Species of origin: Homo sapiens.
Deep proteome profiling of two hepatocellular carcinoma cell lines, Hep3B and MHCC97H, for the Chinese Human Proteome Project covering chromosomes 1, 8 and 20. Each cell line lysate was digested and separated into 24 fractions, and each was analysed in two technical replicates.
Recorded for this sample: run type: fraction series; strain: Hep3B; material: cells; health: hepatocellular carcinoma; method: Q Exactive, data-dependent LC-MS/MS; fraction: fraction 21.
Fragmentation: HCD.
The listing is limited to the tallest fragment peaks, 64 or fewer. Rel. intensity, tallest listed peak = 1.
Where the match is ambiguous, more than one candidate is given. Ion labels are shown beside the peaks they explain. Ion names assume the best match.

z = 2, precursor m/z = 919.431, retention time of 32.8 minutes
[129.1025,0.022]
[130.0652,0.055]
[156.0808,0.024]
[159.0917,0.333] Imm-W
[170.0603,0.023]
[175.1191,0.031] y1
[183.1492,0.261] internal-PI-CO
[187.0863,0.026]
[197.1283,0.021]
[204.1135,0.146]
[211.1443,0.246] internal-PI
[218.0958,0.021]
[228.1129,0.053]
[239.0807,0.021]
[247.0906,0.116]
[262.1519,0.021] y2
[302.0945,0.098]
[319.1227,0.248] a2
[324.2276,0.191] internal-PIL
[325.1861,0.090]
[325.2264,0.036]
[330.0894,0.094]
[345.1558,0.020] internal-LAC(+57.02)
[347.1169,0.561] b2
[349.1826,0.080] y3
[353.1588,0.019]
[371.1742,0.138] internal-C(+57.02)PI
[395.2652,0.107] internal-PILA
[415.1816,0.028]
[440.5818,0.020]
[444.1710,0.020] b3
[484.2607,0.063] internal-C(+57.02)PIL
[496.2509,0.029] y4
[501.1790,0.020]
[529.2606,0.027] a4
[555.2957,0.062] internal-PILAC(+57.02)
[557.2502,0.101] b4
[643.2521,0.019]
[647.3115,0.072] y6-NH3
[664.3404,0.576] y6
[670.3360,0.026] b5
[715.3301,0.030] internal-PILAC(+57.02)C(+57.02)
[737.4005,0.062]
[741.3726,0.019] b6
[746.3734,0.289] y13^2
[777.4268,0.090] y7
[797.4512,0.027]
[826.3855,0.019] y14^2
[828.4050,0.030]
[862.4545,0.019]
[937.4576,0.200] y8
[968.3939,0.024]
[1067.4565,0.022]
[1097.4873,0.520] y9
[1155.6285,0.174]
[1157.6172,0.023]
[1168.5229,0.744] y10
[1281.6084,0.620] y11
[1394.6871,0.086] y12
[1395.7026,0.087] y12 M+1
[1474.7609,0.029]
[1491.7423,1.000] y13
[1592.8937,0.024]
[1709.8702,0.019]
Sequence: WC(+57.02)PILAC(+57.02)C(+57.02)IPAFSSR
Match confidence: 99%
Next best: nothing close
Formula: C81H124N22O21S3; Calculated monoisotopic mass: 1836.8474 Da; Cleavages seen: 13 of 14; Source protein: Rho guanine nucleotide exchange factor 10-like protein (ARHGEF10L, Q9HCE6); Organism: Homo sapiens; Measured neutral mass: 1836.847 Da; Residues whose order the peaks leave open: P10-A11